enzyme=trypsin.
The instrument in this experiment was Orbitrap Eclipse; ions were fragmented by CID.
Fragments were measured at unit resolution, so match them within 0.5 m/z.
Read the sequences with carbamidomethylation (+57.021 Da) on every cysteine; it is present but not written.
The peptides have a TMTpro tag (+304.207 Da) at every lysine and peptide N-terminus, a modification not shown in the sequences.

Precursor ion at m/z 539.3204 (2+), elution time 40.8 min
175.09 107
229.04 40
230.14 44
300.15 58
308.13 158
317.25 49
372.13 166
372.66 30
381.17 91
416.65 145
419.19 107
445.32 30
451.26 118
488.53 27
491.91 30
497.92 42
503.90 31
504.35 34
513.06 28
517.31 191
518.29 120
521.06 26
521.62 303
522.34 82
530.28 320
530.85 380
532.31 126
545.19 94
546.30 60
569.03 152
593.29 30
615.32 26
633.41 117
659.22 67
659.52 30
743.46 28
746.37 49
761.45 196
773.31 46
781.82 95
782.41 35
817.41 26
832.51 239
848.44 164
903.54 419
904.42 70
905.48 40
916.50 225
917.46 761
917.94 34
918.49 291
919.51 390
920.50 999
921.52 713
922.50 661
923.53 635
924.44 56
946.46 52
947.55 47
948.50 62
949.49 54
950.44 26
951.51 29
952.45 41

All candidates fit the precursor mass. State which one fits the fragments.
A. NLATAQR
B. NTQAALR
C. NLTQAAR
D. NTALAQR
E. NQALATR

NLTQAAR, choice C. b and y ions matched to peaks: 6 for A, 4 for B, 11 for C, 4 for D and 5 for E.

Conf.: 99%
Annotation:
  175.09 y1
  229.04 y2-NH3
  300.15 y3-NH3
  317.25 y3
  419.19 b1
  445.32 y4
  504.35 a2
  530.28 precursor-H2O(2+)
  532.31 b2
  615.32 b3-H2O
  633.41 b3
  659.52 y6
  743.46 b4-H2O
  761.45 b4
  832.51 b5
  903.54 b6
  904.42 b6 isotope